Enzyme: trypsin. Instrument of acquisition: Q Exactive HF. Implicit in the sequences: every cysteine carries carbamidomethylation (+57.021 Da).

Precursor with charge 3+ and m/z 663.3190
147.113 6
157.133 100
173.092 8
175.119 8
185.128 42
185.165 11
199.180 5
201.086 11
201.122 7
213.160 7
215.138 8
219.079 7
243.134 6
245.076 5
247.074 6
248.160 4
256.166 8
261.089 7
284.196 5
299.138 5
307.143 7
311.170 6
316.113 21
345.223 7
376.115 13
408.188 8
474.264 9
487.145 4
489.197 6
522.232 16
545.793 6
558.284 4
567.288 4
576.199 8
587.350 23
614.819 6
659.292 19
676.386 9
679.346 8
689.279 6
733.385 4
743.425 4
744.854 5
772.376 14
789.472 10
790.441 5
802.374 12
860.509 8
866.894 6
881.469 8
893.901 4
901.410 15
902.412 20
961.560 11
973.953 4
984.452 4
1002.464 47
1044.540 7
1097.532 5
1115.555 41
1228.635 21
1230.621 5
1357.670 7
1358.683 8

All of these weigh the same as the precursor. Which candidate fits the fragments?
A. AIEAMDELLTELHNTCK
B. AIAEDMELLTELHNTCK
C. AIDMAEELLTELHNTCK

Answer: B

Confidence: 99%
Peaks accounted for: 147.113 = y1+ | 307.143 = y2+ | 408.188 = y3+ | 522.232 = y4+ | 659.292 = y5+ | 772.376 = y6+ | 901.410 = y7+ | 1002.464 = y8+ | 1115.555 = y9+ | 558.284 = y9++ | 1228.635 = y10+ | 614.819 = y10++ | 1357.670 = y11+ | 679.346 = y11++ | 744.854 = y12++ | 802.374 = y13++ | 866.894 = y14++ | 902.412 = y15++ | 185.128 = b2+ | 256.166 = b3+ | 984.452 = y8-H2O+ | 1097.532 = y9-H2O+ | 893.901 = y15-NH3++ | 157.133 = a2+ | 173.092 = internal-AE-CO | 201.086 = internal-AE | 215.138 = internal-LT | 219.079 = internal-DM-CO | 243.134 = internal-EL | 245.076 = internal-ED | 247.074 = internal-DM | 261.089 = internal-ME | 316.113 = internal-AED | 376.115 = internal-EDM | 489.197 = internal-DMEL | 1358.683 = y11+ isotope
Apparently also in the isolation window: FAM(ox)TALSDILTK [z=2] - 248.160 = y2+ | 676.386 = y6+ | 789.472 = y7+ | 860.509 = y8+ | 961.560 = y9+